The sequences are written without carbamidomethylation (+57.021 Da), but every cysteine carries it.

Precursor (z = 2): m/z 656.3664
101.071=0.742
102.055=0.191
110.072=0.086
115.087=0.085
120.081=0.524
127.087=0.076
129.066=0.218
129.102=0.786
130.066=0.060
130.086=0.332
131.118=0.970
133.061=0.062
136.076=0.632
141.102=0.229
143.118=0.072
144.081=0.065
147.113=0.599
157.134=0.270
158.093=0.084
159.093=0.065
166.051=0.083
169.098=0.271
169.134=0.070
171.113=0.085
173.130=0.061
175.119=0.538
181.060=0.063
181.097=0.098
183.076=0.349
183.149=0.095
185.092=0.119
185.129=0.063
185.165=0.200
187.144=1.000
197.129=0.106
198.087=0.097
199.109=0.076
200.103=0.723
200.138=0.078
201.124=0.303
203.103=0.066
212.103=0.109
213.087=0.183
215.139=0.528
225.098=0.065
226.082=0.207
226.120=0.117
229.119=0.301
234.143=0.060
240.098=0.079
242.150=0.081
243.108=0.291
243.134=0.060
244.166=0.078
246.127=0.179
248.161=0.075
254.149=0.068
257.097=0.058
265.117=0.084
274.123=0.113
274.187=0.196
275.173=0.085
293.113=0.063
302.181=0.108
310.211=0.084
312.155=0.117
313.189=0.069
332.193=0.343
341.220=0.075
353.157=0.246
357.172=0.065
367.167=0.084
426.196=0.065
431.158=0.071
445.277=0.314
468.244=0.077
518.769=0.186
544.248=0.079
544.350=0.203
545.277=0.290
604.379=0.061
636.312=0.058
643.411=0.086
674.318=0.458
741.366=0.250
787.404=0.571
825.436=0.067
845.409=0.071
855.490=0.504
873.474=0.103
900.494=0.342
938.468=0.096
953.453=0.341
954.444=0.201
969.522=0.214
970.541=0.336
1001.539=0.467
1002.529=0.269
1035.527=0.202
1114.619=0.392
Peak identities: 101.071 is imm Q; 129.102 is y1-H2O; 130.086 is y1-NH3; 147.113 is y1; 187.144 is a2; 197.129 is b2-H2O; 200.138 is y2-H2O; 201.124 is y2-NH3; 215.139 is b2; 275.173 is y3; 312.155 is internal PDV; 332.193 is y4; 426.196 is internal NPDV; 445.277 is y5; 544.350 is y6; 643.411 is y7; 855.490 is y9; 969.522 is y10
Putative IDs:
* TLQNPDVVLGGAK | 0.99
Mods: none
Molecular formula: C57H98N16O19
Monoisotopic mass: 1310.7194 Da
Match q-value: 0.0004
Organism: Phaeodactylum tricornutum
Order not fixed by the main ion series: T1-L2, P5-D6, G11-A12
Probable second peptide in the scan: AQLTLLEQQNR [z=2] - 175.119 is y1; 200.103 is b2; 313.189 is b3; 545.277 is y4; 674.318 is y5; 787.404 is y6; 900.494 is y7; 1001.539 is y8; 1114.619 is y9

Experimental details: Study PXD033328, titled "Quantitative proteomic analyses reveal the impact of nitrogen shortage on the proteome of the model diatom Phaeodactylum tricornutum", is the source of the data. Sample: Phaeodactylum tricornutum. Protease used: trypsin. Instrument: Q Exactive HF (fragmentation by HCD).